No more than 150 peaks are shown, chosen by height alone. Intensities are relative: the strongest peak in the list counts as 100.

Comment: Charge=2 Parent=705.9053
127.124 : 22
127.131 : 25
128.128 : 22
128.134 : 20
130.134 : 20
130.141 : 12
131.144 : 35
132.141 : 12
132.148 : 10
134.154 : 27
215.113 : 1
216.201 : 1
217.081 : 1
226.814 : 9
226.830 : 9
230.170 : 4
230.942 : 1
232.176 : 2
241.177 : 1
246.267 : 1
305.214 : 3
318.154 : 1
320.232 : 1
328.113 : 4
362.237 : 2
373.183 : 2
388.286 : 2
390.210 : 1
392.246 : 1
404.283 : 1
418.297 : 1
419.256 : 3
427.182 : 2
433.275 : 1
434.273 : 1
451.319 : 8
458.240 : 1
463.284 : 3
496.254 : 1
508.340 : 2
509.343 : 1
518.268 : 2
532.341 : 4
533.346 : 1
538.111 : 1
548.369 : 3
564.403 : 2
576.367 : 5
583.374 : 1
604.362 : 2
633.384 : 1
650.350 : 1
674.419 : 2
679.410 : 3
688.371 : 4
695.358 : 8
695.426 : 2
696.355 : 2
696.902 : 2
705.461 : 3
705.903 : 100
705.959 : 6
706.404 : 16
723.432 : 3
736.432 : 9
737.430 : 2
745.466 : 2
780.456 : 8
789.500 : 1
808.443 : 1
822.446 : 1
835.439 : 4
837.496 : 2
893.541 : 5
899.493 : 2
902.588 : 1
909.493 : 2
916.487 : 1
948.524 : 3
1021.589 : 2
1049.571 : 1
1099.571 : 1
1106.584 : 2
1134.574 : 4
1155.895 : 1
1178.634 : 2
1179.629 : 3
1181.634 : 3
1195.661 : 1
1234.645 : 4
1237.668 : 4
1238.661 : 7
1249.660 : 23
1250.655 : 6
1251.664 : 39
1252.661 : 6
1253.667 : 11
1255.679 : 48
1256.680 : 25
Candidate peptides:
* [+304.2071]-GTLFGLQTGGR: 99%
Mods: a TMTpro tag on the N-terminus
Molecular formula: C56[13C]7H104N16[15N]2O18
Mass error: +0.6 ppm
Bond coverage: 7 of 10
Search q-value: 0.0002
Residues the ladder does not order: T8-R11
Peak identities:
mz,ion
705.90,parent++
131.14,reporter
134.15,reporter
127.13,reporter
127.12,reporter
128.13,reporter
128.13,reporter
130.13,reporter
706.40,parent++ isotope
130.14,reporter
132.14,reporter
132.15,reporter
780.46,b5
893.54,b6
576.37,b3
835.44,y8
688.37,y7
305.21,cleaved tag
723.43,b4
948.52,y9
463.28,b2
548.37,a3
696.90,parent-H2O++
373.18,y4-NH3
1021.59,b7
518.27,y5
362.24,b1
390.21,y4
1049.57,y10
215.11,y2-NH3

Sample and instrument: Peptides were produced with trypsin as the protease. The peptides were measured on Orbitrap Fusion Lumos.